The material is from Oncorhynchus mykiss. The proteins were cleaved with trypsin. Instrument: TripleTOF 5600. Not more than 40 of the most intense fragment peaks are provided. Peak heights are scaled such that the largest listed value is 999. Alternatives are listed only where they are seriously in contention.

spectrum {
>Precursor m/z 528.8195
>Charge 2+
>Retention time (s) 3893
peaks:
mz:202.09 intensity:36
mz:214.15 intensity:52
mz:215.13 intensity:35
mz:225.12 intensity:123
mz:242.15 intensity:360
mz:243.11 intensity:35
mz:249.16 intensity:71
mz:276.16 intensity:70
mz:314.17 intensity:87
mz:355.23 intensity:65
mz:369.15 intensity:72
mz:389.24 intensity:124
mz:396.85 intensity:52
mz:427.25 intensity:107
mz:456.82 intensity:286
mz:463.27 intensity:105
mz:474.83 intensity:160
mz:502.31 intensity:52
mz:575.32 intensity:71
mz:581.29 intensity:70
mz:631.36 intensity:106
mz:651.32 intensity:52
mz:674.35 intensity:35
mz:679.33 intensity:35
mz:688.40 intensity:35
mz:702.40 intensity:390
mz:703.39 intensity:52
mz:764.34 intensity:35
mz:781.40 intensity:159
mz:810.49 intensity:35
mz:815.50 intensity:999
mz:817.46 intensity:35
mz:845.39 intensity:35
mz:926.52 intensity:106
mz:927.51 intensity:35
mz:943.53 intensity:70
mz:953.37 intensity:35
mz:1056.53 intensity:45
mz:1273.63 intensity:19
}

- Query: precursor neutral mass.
  1055.624 Da, the result of (m/z minus 1.00728) times 2.

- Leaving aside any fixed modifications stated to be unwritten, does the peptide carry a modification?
  No modifications to list.

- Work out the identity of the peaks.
  276.16 y2; 389.24 y3; 631.36 y5; 702.40 y6; 815.50 y7; 242.15 b2; 926.52 y8-NH3; 463.27 y8-H2O 2+; 225.12 b2-NH3; 214.15 a2

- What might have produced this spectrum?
  LQIAELLEK
P(correct): 0.99
Could also be: n/a